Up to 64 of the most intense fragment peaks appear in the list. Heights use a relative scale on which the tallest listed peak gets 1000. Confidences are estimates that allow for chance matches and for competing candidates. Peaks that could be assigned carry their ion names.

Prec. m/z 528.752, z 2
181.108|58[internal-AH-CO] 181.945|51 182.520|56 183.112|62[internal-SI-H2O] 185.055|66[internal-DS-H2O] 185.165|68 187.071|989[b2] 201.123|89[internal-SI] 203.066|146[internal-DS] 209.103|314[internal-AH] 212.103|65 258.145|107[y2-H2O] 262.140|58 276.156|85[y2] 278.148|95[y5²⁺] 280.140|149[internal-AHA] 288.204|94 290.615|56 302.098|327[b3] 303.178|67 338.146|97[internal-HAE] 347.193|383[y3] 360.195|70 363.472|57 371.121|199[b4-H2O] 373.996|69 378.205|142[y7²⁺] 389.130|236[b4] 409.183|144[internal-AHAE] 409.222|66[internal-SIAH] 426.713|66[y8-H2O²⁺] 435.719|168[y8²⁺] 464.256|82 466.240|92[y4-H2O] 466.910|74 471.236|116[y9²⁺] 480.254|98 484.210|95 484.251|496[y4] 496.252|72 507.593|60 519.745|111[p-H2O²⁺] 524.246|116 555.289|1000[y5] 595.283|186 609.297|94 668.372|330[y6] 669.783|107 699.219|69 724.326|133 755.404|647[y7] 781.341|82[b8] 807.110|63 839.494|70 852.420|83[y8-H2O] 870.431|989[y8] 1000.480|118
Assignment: DADSIAHAEK (99%)
Calculated mass: 1055.4884 Da | Matched intensity: 79% | Backbone bonds with an ion: 8 of 9 | Protein match: Phospho-2-dehydro-3-deoxyheptonate aldolase (aroF, Q8KDR4) | Protein positions: 242-251 | Organism: Chlorobaculum tepidum | Observed mass: 1055.489 Da | Residues the ladder does not order: E9-K10

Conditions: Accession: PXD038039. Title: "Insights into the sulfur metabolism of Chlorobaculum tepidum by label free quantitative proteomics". Sample from Chlorobaculum tepidum TLS. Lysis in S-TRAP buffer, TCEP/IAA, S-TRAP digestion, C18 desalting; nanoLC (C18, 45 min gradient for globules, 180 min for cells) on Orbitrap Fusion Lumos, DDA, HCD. The sample: material: whole cell lysate; time: 20 hours post incubation. Enzyme used for proteolysis: trypsin. The method of fragmentation was HCD.